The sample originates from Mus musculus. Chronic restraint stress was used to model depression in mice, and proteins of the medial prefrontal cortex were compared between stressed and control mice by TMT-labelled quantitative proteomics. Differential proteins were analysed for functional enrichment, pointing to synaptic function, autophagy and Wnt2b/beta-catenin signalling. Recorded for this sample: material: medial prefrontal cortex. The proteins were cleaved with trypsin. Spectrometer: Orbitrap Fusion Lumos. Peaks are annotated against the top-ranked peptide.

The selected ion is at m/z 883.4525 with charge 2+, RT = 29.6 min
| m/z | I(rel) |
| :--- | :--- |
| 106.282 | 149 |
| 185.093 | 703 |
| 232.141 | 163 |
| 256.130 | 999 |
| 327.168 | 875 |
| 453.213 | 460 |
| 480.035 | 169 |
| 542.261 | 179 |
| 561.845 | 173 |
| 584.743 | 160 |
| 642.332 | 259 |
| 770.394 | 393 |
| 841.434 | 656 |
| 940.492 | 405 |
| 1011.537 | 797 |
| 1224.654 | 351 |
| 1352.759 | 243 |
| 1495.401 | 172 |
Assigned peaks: 232.141 y2, 642.332 y8, 770.394 y10, 841.434 y11, 940.492 y12, 1011.537 y13, 1224.654 y16, 185.093 b2, 256.130 b3, 327.168 b4, 542.261 b7, 453.213 b6-H2O
Match: [Acetyl]-AAAASGAGGVAVAGAGGAGPAGR - 90%
Elemental formula: C72H120N26O26
Calculated monoisotopic mass: 1764.8867 Da
Error: +2.1 ppm
Explained intensity: 85%
Backbone bonds with an ion: 10 of 22
Protein's organism: Mus musculus
Neutral mass: 1764.890 Da
Residues whose order the peaks leave open: A1-A2, S5-A7, G8-V10, G14-A15, G16-A21, G22-R23